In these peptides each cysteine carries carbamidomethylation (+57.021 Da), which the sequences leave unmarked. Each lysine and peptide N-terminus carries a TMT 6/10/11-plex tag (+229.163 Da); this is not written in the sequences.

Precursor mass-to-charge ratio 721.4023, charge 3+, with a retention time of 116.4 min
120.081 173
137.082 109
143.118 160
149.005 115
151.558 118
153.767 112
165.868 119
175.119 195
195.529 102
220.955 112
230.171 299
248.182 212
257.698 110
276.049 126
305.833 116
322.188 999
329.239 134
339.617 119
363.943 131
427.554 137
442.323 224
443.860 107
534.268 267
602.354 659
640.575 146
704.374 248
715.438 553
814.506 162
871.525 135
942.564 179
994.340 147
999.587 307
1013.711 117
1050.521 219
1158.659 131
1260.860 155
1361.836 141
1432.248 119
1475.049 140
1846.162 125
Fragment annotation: 120.081 -> immonium F, 175.119 -> y1, 230.171 -> whole tag, 322.188 -> y2, 329.239 -> b1, 442.323 -> b2, 534.268 -> y4, 602.354 -> b3, 704.374 -> y6, 715.438 -> b4, 814.506 -> b5, 871.525 -> b6, 942.564 -> b7, 999.587 -> b8, 1050.521 -> y10
Suggested sequence: VICLVGAGISTSAGIPDFR [99%]
Mods: only the fixed ones; Share of listed intensity explained: 60%; Bonds covered: 13 of 18; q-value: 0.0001; Protein: NAD-dependent protein deacetylase sirtuin-2 (Sirt2, Q8VDQ8); Protein positions: 79-97; Protein's organism: Mus musculus

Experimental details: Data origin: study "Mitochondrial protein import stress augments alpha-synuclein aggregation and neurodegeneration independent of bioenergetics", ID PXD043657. In terms of species, the sample is from Mus musculus. The sample: material: spinal cord, Triton X-100 insoluble fraction; extract: 0.5% Triton X-100 insoluble fraction. Peptides were generated by digestion with trypsin. Spectrometer: Orbitrap Fusion Lumos.